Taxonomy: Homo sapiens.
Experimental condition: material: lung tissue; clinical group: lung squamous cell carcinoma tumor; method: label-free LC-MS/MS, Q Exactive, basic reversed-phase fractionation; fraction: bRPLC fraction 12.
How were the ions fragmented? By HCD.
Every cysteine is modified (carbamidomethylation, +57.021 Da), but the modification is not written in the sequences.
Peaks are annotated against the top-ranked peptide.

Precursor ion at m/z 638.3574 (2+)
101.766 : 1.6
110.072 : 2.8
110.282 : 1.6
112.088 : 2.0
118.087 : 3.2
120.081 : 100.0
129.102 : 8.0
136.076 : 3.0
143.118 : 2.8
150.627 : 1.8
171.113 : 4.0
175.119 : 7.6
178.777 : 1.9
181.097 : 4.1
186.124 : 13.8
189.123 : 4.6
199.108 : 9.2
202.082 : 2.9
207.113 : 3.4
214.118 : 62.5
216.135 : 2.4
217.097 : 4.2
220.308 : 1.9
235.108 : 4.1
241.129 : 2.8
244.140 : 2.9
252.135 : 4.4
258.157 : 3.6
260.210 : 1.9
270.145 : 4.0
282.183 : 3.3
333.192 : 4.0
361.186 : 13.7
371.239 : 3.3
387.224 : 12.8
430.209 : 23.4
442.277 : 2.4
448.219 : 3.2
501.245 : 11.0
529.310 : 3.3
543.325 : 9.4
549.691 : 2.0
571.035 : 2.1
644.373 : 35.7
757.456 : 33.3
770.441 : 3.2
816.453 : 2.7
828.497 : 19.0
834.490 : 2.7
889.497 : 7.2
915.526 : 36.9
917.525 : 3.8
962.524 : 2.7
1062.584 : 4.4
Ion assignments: [(112.088, "imm(R-17)"), (118.087, "y1"), (120.081, "imm(F)"), (171.113, "y2-18"), (181.097, "internal PT-18"), (186.124, "a2"), (189.123, "y2"), (199.108, "internal PT"), (207.113, "internal FS-28"), (214.118, "b2"), (217.097, "internal FS-18"), (235.108, "internal FS"), (252.135, "internal PTA-18"), (258.157, "internal TR"), (270.145, "internal PTA"), (333.192, "a3"), (361.186, "b3"), (371.239, "internal ITR"), (387.224, "y4"), (430.209, "b4-18"), (442.277, "internal AITR"), (448.219, "b4"), (501.245, "b5-18"), (543.325, "y5"), (644.373, "y6"), (757.456, "y7"), (828.497, "y8"), (889.497, "b8"), (915.526, "y9"), (1062.584, "y10")]
Match: [+43.0058]-GLFSAITRPTAV
Certainty: 99%
Molecular formula: C57H94N16O17; Explained intensity: 86%; Bonds covered: 9 of 11; Taxon: Homo sapiens